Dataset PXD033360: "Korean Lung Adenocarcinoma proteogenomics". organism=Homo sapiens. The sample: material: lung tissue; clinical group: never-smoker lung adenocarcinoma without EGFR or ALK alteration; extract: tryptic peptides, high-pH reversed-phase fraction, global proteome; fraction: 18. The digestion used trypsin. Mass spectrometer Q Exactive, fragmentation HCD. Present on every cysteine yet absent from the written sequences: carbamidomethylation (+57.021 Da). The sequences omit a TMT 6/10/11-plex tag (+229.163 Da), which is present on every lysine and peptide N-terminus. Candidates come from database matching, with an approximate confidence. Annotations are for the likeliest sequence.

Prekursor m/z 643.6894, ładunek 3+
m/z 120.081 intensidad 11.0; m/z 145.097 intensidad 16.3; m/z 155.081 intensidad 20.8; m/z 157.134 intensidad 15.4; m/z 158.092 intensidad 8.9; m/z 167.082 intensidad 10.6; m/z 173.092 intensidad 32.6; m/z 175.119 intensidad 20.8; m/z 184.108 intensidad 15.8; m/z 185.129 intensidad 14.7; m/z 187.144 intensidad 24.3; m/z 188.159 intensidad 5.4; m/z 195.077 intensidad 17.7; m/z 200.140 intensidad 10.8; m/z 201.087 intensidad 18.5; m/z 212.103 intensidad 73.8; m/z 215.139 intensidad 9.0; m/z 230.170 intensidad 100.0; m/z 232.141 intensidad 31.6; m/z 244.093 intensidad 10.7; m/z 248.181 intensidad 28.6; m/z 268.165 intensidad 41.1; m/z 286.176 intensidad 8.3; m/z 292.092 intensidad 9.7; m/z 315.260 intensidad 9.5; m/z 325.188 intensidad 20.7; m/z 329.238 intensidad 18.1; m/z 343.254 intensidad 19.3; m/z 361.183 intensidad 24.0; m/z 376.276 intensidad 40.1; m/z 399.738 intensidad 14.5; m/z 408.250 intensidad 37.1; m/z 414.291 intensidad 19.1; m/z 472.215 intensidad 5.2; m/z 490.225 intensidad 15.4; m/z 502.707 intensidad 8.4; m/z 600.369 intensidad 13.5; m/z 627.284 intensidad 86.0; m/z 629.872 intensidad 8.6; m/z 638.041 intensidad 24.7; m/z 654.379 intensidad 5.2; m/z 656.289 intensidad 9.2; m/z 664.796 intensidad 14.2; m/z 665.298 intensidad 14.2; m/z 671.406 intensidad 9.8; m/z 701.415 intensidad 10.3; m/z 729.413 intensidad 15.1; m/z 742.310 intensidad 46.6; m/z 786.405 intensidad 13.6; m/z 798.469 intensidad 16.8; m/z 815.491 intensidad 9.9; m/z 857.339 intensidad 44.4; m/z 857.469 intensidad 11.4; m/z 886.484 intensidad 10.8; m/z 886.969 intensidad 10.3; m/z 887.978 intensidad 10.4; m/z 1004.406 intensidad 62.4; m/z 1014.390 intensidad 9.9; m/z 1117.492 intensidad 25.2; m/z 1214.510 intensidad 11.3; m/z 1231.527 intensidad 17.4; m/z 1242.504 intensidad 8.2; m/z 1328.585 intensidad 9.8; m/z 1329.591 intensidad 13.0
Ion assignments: intact tag (230.170) | y1 (376.276) | y5++ (408.250) | b1 (343.254) | b2 (414.291) | y5-NH3 (798.469) | b4 (729.413) | y5-NH3++ (399.738) | b3 (600.369) | b5 (857.469) | y4-NH3 (701.415) | y5 (815.491) | a1 (315.260)
Proposed peptide: LAWEQQEPGERK
Confidence in the match: 0.99
Chemical formula: C80[13C]8H139N21[15N]2O25
Theoretical neutral mass: 1928.0522 Da
Mass error: -3.0 ppm
Backbone bonds with an ion: 7 of 11
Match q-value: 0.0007
Organism: Homo sapiens